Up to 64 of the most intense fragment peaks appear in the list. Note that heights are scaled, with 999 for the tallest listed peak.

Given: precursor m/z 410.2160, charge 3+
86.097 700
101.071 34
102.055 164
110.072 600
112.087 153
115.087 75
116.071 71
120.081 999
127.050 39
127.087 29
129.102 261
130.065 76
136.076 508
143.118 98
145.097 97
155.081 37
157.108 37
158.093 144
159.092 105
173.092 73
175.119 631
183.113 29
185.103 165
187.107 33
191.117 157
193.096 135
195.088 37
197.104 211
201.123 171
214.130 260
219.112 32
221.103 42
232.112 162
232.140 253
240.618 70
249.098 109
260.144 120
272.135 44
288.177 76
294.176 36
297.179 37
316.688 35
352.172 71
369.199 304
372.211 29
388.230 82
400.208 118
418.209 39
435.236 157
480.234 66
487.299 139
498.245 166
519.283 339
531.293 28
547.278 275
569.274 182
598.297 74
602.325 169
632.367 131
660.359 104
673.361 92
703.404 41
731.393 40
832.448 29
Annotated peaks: 120.08 (Imm-F); 86.10 (Imm-L/I); 175.12 (y1); 110.07 (Imm-H); 519.28 (a4); 369.20 (y3); 547.28 (b4); 214.13 (b2); 232.14 (y2); 197.10 (b2-NH3); 569.27 (y5); 498.25 (y4); 185.10 (y3 2+); 102.06 (Imm-E); 112.09 (Imm-R-NH3); 158.09 (y1-NH3); 632.37 (a5); 400.21 (b3); 159.09 (Imm-W); 660.36 (b5); 352.17 (y3-NH3); 240.62 (y4-H2O 2+); 480.23 (y4-H2O); 703.40 (a6); 731.39 (b6); 157.11 (y1-H2O); 195.09 (internal HG); 372.21 (a3)
Rank 1: GRWFLAEHGR [99%]
Chemical formula: C56H81N19O13
Calculated monoisotopic mass: 1227.6261 Da
Error: +0.0 ppm
Explained intensity: 65%
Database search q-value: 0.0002
Measured neutral mass: 1227.626 Da

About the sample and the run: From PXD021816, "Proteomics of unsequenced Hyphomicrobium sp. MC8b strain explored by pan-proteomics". This sample is of Hyphomicrobium sp. MC8b origin. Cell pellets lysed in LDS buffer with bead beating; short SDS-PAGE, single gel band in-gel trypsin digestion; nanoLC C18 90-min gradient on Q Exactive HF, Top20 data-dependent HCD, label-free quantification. Sample details: strain: MC8b; material: cells; medium: mineral minimal medium; time: exponential phase; genome: PRJEB40967. The proteins were cleaved with trypsin. MS instrument: Q Exactive HF.